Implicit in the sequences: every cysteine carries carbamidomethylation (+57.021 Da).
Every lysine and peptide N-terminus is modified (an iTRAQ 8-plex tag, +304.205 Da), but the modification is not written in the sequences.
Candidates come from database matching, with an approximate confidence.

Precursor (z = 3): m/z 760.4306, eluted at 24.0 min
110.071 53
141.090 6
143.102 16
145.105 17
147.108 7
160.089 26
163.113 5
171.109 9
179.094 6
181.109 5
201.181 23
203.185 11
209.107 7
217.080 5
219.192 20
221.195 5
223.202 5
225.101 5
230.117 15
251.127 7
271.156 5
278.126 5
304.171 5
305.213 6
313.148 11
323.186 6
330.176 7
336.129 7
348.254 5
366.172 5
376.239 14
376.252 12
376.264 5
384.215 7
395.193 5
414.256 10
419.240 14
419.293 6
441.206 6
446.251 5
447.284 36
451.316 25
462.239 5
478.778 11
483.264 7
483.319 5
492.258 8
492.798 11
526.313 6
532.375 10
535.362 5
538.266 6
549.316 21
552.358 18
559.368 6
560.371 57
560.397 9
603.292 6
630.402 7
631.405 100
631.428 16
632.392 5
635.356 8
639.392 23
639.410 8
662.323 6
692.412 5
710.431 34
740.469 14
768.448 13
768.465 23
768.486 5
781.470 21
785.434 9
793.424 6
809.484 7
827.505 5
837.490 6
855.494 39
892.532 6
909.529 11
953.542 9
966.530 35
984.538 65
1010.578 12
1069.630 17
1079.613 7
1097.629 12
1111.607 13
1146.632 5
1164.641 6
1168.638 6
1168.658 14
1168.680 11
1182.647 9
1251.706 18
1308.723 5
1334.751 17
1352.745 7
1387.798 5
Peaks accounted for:
451.316	y1 +K
552.358	y2 +T
639.392	y3 +S
710.431	y4 +A
781.470	y5 +A
909.529	y6 +Q
1010.578	y7 +T
1111.607	y8 +T
1182.647	y9 +A
376.252	b1 +A
447.284	b2 +A
560.371	b3 +L
631.405	b4 +A
768.465	b5 +H
855.494	b6 +S
984.538	b7 +E
1097.629	b8 +I
549.316	b8^2
1168.658	b9 +A
635.356	b10^2 +T
785.434	b13^2 +TQA
692.412	y4-H2O
1164.641	y9-H2O
837.490	b6-H2O
419.240	b6-H2O^2
966.530	b7-H2O
1079.613	b8-H2O
1251.706	b10-H2O
1352.745	b11-H2O
348.254	a1
419.293	a2
532.375	a3
740.469	a5
827.505	a6
1069.630	a8
217.080	SE internal
110.071	immonium H
305.213	whole tag
Sequence: AALAHSEIATTQAASTK (confident, 99%)
PTMs: only the fixed ones
Chemical formula: C84[13C]14H167N27[15N]2O32
Cleavages seen: 16 of 16
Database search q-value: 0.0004
Source protein: Plectin (Plec, Q9QXS1)
Protein's organism: Mus musculus
Neutral mass: 2278.270 Da
Stretches of unproven order: none

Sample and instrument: Sample: Mus musculus. Enzyme: trypsin. Mass spectrometer used: TripleTOF 5600.